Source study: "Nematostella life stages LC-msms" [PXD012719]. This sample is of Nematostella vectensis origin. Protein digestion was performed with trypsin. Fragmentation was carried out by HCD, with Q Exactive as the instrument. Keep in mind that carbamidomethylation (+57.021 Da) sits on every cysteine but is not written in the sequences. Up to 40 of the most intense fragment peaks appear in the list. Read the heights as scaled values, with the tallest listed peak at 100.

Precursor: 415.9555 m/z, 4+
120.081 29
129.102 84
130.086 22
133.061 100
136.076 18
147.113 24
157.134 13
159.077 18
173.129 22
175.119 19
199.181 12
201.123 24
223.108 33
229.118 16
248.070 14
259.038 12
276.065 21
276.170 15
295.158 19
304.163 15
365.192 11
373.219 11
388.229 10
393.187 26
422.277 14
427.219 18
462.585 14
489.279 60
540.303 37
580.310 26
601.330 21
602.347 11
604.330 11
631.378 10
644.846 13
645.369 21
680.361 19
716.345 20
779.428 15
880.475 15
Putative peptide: DCPTGHLTVEEFKK
Estimated confidence: confident, 99%
Other possibilities: none found
Modifications: only the fixed ones | Theoretical neutral mass: 1659.7927 Da | Precursor mass error: +0.1 ppm | Intensity explained: 34% | Cleavages seen: 7 of 13 | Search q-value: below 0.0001
Assignments: Imm-F (120.08), y1-H2O (129.10), y1-NH3 (130.09), y1 (147.11), a2 (248.07), b2 (276.07), int. PTGH (393.19), y3 (422.28), y12+++ (462.59), y11++ (644.85), y5 (680.36), y6 (779.43), y7 (880.48)